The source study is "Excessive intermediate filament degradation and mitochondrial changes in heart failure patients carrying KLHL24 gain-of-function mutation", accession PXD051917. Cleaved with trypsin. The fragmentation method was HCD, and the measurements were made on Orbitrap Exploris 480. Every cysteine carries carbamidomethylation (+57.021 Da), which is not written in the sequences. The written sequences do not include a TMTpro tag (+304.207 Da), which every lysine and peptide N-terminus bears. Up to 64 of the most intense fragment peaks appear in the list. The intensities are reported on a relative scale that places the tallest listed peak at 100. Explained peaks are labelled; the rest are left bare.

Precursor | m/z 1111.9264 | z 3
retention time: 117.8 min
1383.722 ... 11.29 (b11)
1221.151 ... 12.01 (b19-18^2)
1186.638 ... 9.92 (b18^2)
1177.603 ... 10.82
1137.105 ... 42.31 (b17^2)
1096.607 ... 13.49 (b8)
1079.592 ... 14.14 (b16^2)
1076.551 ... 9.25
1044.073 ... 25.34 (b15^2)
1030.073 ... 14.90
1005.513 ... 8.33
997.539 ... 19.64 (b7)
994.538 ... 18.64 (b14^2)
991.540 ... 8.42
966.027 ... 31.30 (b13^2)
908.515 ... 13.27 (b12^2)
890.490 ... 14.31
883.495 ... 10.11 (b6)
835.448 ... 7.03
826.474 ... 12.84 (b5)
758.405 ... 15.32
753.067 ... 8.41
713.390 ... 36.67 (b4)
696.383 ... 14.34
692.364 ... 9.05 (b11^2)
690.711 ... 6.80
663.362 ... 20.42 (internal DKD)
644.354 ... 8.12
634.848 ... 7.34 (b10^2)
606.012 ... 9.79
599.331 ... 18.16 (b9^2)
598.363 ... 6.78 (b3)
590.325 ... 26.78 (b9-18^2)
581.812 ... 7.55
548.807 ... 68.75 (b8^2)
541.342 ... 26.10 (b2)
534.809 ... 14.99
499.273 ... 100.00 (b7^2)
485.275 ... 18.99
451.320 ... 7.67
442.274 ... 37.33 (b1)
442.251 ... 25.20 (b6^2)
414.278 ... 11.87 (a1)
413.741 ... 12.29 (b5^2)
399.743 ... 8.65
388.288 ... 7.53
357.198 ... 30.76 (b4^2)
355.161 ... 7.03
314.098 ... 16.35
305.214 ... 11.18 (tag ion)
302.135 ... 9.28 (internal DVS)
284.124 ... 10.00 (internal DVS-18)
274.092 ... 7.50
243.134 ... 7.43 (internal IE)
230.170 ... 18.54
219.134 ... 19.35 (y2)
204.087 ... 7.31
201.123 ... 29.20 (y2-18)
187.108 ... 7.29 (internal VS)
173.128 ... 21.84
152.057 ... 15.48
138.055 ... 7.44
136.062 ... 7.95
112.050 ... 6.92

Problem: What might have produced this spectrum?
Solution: {"HVGDLGNVTADKDGVADVSIEDSVISL": "near certain"}

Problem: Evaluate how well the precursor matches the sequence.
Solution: Calculated m/z: 1111.9272; error: -0.7 ppm.

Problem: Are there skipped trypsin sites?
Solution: No cut occurred after K12, so the count is 1.